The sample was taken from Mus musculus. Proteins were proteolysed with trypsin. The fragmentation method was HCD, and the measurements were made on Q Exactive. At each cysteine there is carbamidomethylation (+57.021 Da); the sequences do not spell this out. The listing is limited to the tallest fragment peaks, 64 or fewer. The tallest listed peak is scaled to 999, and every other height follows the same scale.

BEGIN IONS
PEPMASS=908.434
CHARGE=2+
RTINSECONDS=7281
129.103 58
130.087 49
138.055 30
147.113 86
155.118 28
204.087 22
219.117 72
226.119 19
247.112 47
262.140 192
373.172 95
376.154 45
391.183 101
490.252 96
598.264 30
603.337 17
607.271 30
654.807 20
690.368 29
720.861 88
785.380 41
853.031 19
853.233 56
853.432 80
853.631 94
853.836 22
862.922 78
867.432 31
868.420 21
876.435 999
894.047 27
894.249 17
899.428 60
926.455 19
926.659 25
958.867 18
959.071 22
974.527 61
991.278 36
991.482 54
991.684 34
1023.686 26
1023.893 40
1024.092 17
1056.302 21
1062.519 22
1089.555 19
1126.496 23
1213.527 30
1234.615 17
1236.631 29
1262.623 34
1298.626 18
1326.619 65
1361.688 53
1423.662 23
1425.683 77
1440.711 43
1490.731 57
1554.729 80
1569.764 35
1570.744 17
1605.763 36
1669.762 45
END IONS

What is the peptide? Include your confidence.
M(ox)VEGFFDRGASIVEDK
How sure: 99%

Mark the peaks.
876.435: parent-64^2
262.140: y2
391.183: y3
490.252: y4
373.172: y3-18
720.861: y13^2
147.113: y1
1554.729: b14
1425.683: b13
219.117: a2
1326.619: b12
974.527: y9
899.428: parent-18^2
129.103: y1-18
1490.731: b14-64
1361.688: b13-64
130.087: y1-17
247.112: b2
1669.762: b15
376.154: b3
1440.711: y13
785.380: y14^2
1605.763: b15-64
1569.764: y14
1262.623: b12-64
607.271: b11^2
598.264: b11-18^2
1213.527: b11
1236.631: y11
690.368: y6
1126.496: b10
654.807: b12-18^2
1089.555: y10
1298.626: a12
603.337: y5

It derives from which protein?
Glutamate dehydrogenase 1, mitochondrial (Glud1, P26443), residues 69 to 84.

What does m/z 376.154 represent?
m/z 376.154 is identified as b3, representing the first 3 residues (MVE), charge 1+.